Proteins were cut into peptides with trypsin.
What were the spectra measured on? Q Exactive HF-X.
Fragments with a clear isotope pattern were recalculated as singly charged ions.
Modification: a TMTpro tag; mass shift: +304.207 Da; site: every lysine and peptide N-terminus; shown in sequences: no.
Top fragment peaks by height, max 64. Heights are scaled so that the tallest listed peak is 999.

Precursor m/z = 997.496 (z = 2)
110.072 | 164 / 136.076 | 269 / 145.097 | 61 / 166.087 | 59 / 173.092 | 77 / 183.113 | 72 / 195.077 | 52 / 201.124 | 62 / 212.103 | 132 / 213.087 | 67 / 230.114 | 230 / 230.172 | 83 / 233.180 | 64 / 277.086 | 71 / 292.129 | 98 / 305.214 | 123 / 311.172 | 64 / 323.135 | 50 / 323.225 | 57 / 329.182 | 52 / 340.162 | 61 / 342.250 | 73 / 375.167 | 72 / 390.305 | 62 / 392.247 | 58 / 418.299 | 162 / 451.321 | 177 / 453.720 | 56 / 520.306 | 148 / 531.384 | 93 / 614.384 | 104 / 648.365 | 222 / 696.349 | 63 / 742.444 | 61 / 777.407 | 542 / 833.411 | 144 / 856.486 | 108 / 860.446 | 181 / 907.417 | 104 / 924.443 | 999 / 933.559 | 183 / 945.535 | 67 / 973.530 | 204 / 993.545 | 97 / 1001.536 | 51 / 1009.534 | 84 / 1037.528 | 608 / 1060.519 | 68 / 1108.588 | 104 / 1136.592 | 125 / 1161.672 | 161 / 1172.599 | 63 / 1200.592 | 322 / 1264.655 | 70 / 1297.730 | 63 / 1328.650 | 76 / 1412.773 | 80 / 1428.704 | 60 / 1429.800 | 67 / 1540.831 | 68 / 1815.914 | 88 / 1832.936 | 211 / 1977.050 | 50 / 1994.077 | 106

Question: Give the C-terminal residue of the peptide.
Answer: Phenylalanine [F].

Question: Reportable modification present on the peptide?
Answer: Yes, the peptide bears oxidation on M5.

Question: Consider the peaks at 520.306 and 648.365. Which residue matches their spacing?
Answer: Spacing 128.059 -> glutamine (Q), residue mass 128.059.

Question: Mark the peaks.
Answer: 166.09 (y(1) +F), 392.25 (b(1) +S), 520.31 (b(2) +Q), 648.37 (b(3) +Q), 777.41 (b(4) +E), 924.44 (b(5) +M(ox)), 1037.53 (b(6) +L), 1200.59 (b(7) +Y), 1328.65 (b(8) +Q), 860.45 (b(5)-CH4SO), 907.42 (b(5)-NH3), 973.53 (b(6)-CH4SO), 1136.59 (b(7)-CH4SO), 1264.66 (b(8)-CH4SO), 1009.53 (a(6)), 1172.60 (a(7)), 145.10 (TA-CO internal), 173.09 (TA internal), 183.11 (VT-H2O internal), 201.12 (VT internal), 212.10 (QT-H2O internal), 230.11 (QT internal), 277.09 (EM(ox) internal), 292.13 (YQ internal), 311.17 (TQV-H2O internal), 329.18 (TQV internal), 136.08 (Imm-Y), 305.21 (whole tag)

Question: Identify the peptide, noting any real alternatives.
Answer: SQQEM(ox)LYQTQVTAF 99%

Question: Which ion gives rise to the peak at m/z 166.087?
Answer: That's y(1) at m/z 166.087, in other words the last residue (F), charge 1+.

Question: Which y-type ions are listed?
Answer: y1.

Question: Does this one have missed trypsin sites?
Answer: Missed cleavages: none.